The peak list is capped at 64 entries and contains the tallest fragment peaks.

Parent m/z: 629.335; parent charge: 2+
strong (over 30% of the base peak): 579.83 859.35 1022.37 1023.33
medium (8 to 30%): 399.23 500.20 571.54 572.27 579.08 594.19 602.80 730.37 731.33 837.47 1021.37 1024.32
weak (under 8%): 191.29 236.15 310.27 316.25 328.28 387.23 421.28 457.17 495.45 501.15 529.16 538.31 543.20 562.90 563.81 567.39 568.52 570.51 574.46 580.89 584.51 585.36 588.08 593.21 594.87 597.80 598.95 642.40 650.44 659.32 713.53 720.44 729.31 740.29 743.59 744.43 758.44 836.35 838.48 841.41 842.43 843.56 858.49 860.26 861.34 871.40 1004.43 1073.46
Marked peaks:
y2 +MR(+10) 316.25
y3 +A 387.23
y4 +L 500.20
y6 +TE 730.37
y7 +E 859.35
y8 +Y 1022.37
y9²⁺ +K(+8) 579.83
b2 +VK(+8) 236.15
b3 +Y 399.23
b6 +ETE 758.44
b7 +L 871.40
b9 +AM 1073.46
y7-H2O 841.41
y7-NH3 842.43
y8-H2O 1004.43
b6-H2O 740.29
y4 M+1 501.15
y6 M+1 731.33
y7 M+1 860.26
y8 M+1 1023.33
Ranked matches:
#1 VK(+8)YETELAMR(+10)	firm, 99%
Mods: a heavy SILAC label on K2 and a heavy SILAC label on R10
Chemical formula: C42[13C]12H90N8[15N]6O17S
Matched intensity: 59%
Cleavages seen: 8 of 9
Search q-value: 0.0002
Protein match: Keratin, type I cytoskeletal 18 (KRT18, P05783)
Species: Homo sapiens
Precursor neutral mass: 1256.655 Da

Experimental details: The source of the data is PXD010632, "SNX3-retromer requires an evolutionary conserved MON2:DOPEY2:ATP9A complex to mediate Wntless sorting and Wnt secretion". This sample is of Homo sapiens origin. Sample conditions: strain: RPE-1; material: cell lysate; extract: GFP nanotrap immunoprecipitation; silac channels: GFP (light), GFP-SNX3 (medium), GFP-SNX12 (heavy). Digestion: trypsin. Instrument and fragmentation method: LTQ Orbitrap Velos, CID. Expect fragment mass errors of up to 0.5 m/z.